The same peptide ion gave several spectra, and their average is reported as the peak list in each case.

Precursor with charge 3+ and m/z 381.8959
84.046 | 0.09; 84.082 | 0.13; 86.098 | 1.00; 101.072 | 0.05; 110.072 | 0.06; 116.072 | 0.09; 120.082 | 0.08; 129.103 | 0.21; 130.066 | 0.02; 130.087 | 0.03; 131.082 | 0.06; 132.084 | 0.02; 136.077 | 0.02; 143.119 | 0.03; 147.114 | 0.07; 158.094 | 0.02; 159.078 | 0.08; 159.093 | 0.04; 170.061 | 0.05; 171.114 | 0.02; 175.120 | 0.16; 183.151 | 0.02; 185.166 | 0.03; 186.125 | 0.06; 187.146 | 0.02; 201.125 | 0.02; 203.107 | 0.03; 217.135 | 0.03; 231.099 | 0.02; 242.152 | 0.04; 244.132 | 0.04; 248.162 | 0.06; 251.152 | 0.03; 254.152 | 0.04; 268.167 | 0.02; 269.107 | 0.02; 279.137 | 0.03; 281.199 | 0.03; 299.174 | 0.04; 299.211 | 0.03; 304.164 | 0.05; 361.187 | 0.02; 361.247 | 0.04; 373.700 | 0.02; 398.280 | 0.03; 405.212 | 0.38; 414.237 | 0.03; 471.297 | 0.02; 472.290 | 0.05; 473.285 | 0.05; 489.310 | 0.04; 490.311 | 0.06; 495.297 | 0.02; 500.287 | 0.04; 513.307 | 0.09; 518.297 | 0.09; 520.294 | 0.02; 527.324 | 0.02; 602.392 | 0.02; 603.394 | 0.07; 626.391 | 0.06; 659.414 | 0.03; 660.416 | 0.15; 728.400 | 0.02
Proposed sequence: GKIVDLLTER [99%]
Chemical formula: C50H90N14O16 | Explained intensity: 54% | Bond coverage: 8 of 9 | Source protein: Adenylosuccinate synthetase (purA, P0A7D4) | Position in protein: 18-27 | Taxon: Escherichia coli | Order taken from the database: G1-K2
Marked peaks:
175.12 y1
304.16 y2
405.21 y3
203.11 y3++
518.30 y4
186.13 b2
299.21 b3
398.28 b4
513.31 b5
626.39 b6
158.09 y1-NH3
500.29 y4-H2O
728.40 y6-H2O
414.24 y7-H2O++
281.20 b3-H2O
495.30 b5-H2O
231.10 internal TE
84.05 immonium E-H2O
84.08 immonium K-NH3
86.10 immonium L/I

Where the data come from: The analysed material came from Escherichia coli. Fragmented using HCD.